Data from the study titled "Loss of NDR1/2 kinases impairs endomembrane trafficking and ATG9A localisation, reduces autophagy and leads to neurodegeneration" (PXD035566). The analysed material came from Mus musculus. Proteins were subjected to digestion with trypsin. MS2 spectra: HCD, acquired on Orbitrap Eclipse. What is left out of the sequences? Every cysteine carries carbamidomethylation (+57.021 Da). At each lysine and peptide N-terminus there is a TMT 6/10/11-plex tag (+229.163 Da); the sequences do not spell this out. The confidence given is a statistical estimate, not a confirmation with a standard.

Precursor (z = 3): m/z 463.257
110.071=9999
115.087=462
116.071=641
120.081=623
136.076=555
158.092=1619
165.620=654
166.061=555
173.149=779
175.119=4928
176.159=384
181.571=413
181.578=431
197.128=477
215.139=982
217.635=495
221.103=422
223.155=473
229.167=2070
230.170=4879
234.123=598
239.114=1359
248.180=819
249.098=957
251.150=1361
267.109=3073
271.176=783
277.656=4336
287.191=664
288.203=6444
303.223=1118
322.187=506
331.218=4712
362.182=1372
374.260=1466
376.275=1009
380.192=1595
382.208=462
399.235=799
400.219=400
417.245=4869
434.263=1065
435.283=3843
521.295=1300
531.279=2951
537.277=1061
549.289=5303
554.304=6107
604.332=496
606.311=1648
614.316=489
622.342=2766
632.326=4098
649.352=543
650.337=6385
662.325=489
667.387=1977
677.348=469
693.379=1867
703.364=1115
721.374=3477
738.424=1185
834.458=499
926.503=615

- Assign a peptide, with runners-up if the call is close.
  1) TMSTALHELR, 99%

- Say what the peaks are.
  110.071 = Imm-H | 158.092 = y1-NH3 | 175.119 = y1 | 223.155 = int(LH-CO) | 230.170 = tag ion | 239.114 = int(HE-CO) | 249.098 = int(HE-H2O) | 251.150 = int(LH) | 267.109 = int(HE) | 271.176 = y2-NH3 | 277.656 = y4 2+ | 288.203 = y2 | 303.223 = a1 | 322.187 = int(ALH) | 331.218 = b1 | 362.182 = int(LHE-H2O) | 380.192 = int(LHE) | 399.235 = y3-H2O | 400.219 = y3-NH3 | 417.245 = y3 | 434.263 = a2 | 521.295 = a3 | 531.279 = b3-H2O | 537.277 = y4-NH3 | 549.289 = b3 | 554.304 = y4 | 622.342 = a4 | 632.326 = b4-H2O | 650.337 = b4 | 667.387 = y5 | 693.379 = a5 | 703.364 = b5-H2O | 721.374 = b5 | 738.424 = y6 | 834.458 = b6 | 926.503 = y8